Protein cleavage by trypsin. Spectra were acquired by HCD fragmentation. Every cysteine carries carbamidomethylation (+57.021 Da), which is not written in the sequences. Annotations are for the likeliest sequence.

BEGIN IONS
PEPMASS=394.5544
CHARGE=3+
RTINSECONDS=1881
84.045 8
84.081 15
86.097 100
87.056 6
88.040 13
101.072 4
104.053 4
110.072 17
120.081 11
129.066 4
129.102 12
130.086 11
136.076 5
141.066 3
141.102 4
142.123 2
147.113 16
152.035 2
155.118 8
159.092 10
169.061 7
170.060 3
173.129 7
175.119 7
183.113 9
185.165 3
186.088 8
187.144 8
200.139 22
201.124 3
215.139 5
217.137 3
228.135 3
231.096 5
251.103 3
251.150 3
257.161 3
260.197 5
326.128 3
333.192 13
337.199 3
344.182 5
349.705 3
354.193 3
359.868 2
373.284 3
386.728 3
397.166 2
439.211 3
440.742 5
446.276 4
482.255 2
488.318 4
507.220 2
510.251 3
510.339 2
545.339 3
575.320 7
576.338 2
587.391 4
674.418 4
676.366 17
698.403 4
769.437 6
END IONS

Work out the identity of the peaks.
84.05 [imm(Q-NH3)] | 84.08 [imm(K-NH3)] | 86.10 [imm(L/I)] | 87.06 [a1] | 101.07 [imm(Q)] | 104.05 [imm(M)] | 110.07 [imm(H)] | 129.07 [int(AG)] | 129.10 [y1-H2O] | 130.09 [y1-NH3] | 147.11 [y1] | 186.09 [int(GQ)] | 187.14 [y3²⁺] | 200.14 [a2] | 228.14 [b2] | 251.15 [int(HL)] | 257.16 [a3] | 260.20 [y2] | 326.13 [int(GMH)] | 349.71 [y6²⁺] | 373.28 [y3] | 397.17 [int(AGMH)] | 439.21 [int(GMHL)] | 440.74 [y8-NH3²⁺] | 510.34 [y4] | 698.40 [y6] | 769.44 [y7]

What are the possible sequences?
NLGQAGMHLLK [secure]

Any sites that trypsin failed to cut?
Count: 0.

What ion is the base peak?
m/z 86.097, ion imm(L/I), the immonium ion of leucine or isoleucine.